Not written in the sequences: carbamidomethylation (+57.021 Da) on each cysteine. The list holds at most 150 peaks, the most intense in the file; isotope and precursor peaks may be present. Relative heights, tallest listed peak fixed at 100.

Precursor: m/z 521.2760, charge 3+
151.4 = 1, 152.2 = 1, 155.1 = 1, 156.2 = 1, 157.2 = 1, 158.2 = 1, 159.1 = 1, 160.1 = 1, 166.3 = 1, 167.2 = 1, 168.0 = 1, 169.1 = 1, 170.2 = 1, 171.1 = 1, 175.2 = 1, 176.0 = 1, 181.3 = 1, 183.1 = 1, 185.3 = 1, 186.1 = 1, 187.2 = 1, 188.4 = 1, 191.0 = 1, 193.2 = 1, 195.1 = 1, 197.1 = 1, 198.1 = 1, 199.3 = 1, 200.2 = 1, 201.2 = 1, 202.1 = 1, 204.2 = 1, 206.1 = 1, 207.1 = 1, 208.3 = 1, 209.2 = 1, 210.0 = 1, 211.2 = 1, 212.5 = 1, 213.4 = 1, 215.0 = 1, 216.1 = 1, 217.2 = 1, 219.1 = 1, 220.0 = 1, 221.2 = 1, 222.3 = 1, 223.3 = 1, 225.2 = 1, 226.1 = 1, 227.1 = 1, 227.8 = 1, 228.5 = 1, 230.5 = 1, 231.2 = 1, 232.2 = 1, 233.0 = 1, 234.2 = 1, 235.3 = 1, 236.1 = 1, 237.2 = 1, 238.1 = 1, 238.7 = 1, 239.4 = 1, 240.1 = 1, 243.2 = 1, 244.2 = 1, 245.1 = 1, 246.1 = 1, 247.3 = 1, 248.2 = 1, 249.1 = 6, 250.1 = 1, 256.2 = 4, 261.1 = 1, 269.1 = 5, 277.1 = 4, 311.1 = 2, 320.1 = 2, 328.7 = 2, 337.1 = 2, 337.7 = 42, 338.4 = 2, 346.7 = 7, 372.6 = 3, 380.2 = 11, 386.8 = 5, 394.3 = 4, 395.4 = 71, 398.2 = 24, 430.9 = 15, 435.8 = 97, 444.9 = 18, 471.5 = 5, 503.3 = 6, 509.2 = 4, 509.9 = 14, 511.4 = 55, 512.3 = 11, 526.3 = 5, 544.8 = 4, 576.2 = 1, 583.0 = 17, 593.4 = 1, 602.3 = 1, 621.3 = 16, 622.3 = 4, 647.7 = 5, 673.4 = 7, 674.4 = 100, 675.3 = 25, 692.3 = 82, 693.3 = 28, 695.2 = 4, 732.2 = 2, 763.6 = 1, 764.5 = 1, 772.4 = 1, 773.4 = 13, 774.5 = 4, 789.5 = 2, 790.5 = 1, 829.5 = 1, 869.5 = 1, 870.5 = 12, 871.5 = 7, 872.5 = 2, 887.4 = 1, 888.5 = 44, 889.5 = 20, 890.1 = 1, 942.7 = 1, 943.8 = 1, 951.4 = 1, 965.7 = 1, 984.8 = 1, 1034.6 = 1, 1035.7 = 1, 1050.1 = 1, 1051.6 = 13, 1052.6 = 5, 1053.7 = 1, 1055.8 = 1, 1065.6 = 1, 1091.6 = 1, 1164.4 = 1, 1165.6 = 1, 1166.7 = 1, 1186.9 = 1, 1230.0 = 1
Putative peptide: VPYFNAPVYLENK[Label:13C(6)15N(2)] (near certain)
Precursor mass error: -0.4 ppm; Backbone bonds with an ion: 8 of 12; Protein match: H/ACA ribonucleoprotein complex subunit 1 (GAR1, Q9NY12); Protein's organism: Homo sapiens; Precursor neutral mass: 1560.806 Da; Order not fixed by the main ion series: P2-N5, N12-K13
Fragment annotation: 256.2: y4^2; 269.1: y2; 337.7: y5^2 or b6-H2O^2; 346.7: b6^2; 380.2: y3-H2O; 395.4: b7^2; 398.2: y3; 435.8: y7^2; 444.9: b8^2; 471.5: y8^2; 511.4: y4; 512.3: y4 13C; 526.3: b9^2; 583.0: b10^2; 621.3: b5; 622.3: b5 13C; 674.4: y5; 675.3: y5 13C; 692.3: b6; 693.3: b6 13C; 732.2: y12^2; 773.4: y6; 774.5: y6 13C; 789.5: b7; 790.5: b7 13C; 870.5: y7; 888.5: b8; 889.5: b8 13C; 1051.6: b9; 1052.6: b9 13C

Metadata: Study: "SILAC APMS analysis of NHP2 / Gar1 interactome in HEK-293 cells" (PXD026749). The sample analysed here came from Homo sapiens. Recorded for this sample: strain: HEK293 Flp-In T-REx; material: GFP-Trap immunoprecipitate from whole-cell extract; treatment: doxycycline induction of GFP-tagged bait; time: 3 h induction; extract: SDS-PAGE gel slices, in-gel trypsin digest; mixed silac conditions: parental control cells (light), GFP-NHP2 (medium), GFP-GAR1 (heavy). Proteolysis was carried out with trypsin. The instrument used was LTQ Orbitrap Elite. MS2 resolution: low (0.5 m/z tolerance).